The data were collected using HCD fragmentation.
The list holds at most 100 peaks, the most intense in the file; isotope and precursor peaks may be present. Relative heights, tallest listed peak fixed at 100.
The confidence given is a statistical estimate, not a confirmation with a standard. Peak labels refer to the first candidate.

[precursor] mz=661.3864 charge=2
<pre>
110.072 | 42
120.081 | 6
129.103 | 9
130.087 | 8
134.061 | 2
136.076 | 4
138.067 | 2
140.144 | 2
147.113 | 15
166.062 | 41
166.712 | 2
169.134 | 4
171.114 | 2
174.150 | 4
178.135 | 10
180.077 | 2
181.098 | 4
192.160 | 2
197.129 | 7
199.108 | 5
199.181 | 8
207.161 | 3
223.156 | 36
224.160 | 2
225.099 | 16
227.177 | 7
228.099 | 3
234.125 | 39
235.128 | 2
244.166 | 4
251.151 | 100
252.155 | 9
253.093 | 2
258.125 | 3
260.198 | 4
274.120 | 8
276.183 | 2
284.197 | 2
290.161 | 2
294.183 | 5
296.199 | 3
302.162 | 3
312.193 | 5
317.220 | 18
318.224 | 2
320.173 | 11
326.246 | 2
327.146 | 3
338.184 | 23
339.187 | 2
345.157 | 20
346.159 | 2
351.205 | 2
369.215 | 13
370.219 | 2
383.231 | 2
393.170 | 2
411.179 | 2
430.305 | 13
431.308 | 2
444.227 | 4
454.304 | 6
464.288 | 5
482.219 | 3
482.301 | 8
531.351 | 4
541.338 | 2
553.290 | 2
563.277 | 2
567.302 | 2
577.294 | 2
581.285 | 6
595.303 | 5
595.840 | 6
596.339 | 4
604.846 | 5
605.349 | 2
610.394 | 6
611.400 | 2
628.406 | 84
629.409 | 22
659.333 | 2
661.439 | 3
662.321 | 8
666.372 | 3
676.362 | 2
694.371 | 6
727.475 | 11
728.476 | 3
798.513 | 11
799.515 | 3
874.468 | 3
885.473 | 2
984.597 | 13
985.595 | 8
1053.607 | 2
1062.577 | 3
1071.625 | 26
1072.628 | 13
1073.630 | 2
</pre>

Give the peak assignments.
b2 251.151, y6 628.406, imm H 110.072, a2 223.156, y10 1071.625, b3 338.184, y6 M+1 629.409, int. SWA 345.157, y3 317.220, int. HS 225.099, y1 147.113, y4 430.305, int. AVPT 369.215, y10 M+1 1072.628, y9 984.597, y7 727.475, b3-H2O 320.173, y8 798.513, y1-H2O 129.103, b2 M+1 252.155, y1-NH3 130.087, int. SW 274.120, y9 M+1 985.595, int. PTLGL 482.301, int. VP 197.129, y11-H2O++ 595.840, y6-H2O 610.394, b6 694.371, y11++ 604.846, int. PTL-H2O 294.183, int. PTL 312.193, b5 595.303, int. PT 199.108, y2 260.198, int. VP-CO 169.134, int. SWAV 444.227, y5 531.351, int. PT-H2O 181.098, y11-H2O++ M+1 596.339, y8 M+1 799.515, b8-H2O 874.468, y7 M+1 728.476, int. HSWA 482.219, int. WA 258.125, int. SWA-H2O 327.146, b10 1062.577, a6 666.372, y10-H2O 1053.607, int. AV 171.114, int. SWA M+1 346.159, y3 M+1 318.224, b5-H2O 577.294, y11++ M+1 605.349, int. AVPT M+1 370.219, a2 M+1 224.160, int. LGL 284.197, y10 M+2 1073.630, b3 M+1 339.187, b6-H2O 676.362, y6-H2O M+1 611.400, y4 M+1 431.308, int. HSW 411.179, int. HSW-H2O 393.170

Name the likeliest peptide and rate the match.
LHSWAVPTLGLK (confident, 99%)

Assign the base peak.
mz=251.151; ion=b2; description=the first 2 residues (LH), charge 1+

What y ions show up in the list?
y1, y2, y3, y4, y5, y6, y7, y8, y9, y10 and y11.